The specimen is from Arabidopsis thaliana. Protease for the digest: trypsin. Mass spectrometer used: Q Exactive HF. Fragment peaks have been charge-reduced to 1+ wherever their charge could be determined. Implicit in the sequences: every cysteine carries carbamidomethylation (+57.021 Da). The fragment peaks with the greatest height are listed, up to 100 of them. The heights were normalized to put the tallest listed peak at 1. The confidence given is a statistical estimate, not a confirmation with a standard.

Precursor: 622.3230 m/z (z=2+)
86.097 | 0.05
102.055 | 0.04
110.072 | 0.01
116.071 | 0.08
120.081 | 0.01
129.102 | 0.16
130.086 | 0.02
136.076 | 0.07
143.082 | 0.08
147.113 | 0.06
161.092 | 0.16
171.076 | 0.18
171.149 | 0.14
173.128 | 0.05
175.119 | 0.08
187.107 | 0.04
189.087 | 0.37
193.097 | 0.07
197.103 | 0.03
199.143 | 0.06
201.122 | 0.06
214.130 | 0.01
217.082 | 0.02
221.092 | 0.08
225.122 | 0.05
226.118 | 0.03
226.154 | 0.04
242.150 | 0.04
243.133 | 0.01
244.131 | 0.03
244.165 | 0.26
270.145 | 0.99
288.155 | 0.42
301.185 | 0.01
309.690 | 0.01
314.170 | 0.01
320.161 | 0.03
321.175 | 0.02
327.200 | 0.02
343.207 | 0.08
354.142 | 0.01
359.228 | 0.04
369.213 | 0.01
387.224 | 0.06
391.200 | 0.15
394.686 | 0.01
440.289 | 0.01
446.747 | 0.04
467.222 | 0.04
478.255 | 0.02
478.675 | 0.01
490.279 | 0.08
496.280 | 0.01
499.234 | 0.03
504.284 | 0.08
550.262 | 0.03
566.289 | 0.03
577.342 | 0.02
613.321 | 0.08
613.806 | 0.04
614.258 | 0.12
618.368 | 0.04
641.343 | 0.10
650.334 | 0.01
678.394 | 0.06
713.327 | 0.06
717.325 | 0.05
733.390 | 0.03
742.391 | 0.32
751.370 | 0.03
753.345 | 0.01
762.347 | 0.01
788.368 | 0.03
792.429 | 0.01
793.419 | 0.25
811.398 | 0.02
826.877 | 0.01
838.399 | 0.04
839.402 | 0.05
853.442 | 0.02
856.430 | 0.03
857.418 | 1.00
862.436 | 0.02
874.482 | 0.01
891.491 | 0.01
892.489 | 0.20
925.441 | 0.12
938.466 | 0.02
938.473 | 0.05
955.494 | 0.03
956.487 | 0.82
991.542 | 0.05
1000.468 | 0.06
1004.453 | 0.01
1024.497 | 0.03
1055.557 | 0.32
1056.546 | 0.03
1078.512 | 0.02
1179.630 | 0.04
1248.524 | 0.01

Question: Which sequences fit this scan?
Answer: STVVN(+0.98)THLM(+15.99)PK (0.99)

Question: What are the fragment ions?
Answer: y1+ = 147.113 | y2+ = 244.165 | y3+ = 391.200 | y4+ = 504.284 | y5+ = 641.343 | y5++ = 321.175 | y6+ = 742.391 | y7+ = 857.418 | y8+ = 956.487 | y9+ = 1055.557 | b2+ = 189.087 | b3+ = 288.155 | b4+ = 387.224 | b8+ = 853.442 | b9+ = 1000.468 | y1-H2O+ = 129.102 | y1-NH3+ = 130.086 | y2-H2O+ = 226.154 | y3-CH4SO+ = 327.200 | y4-CH4SO+ = 440.289 | y5-CH4SO+ = 577.342 | y6-CH4SO+ = 678.394 | y7-CH4SO+ = 793.419 | y7-H2O+ = 839.402 | y8-CH4SO+ = 892.489 | y8-H2O+ = 938.473 | b2-H2O+ = 171.076 | b3-H2O+ = 270.145 | b4-H2O+ = 369.213 | a2+ = 161.092 | a4+ = 359.228 | precursor-H2O++ = 613.321 | precursor-NH3++ = 613.806 | VV-CO internal = 171.149 | TV-CO internal = 173.128 | VV internal = 199.143 | TV internal = 201.122 | N(+0.98)T internal = 217.082 | VVN(+0.98) internal = 314.170 | N(+0.98)TH internal = 354.142 | N(+0.98)THL internal = 467.222 | THLM(+15.99) internal = 499.234 | immonium L/I = 86.097 | immonium H = 110.072

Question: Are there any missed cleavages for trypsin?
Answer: It has none.

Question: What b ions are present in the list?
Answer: b2, b3, b4, b8 and b9.